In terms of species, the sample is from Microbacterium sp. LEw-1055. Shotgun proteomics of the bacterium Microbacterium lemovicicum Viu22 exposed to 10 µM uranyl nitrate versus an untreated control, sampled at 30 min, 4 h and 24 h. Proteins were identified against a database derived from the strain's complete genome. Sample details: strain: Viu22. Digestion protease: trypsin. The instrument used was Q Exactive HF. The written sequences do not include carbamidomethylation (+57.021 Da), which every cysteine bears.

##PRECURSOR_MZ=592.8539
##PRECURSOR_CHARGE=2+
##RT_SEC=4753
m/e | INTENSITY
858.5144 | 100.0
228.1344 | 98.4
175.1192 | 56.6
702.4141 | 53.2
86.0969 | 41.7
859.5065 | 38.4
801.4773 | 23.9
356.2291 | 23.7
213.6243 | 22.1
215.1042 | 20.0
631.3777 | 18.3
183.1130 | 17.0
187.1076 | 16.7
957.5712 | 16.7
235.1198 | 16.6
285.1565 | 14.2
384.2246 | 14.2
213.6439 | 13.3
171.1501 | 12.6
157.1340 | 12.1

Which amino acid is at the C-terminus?
Arginine [R].

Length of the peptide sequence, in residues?
12 residues in total.

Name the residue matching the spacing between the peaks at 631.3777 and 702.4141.
The match is alanine (A): gap 71.0364, residue mass 71.0371.

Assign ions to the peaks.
[(175.1192, "y1 +R"), (631.3777, "y5"), (702.4141, "y6 +A"), (801.4773, "y7 +V"), (957.5712, "y9 +VG"), (228.1344, "b3 +AGV"), (384.2246, "b5 +VG"), (356.2291, "a5"), (86.0969, "L/I immonium")]

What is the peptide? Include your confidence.
AGVVGVAILTER (confidence 99%)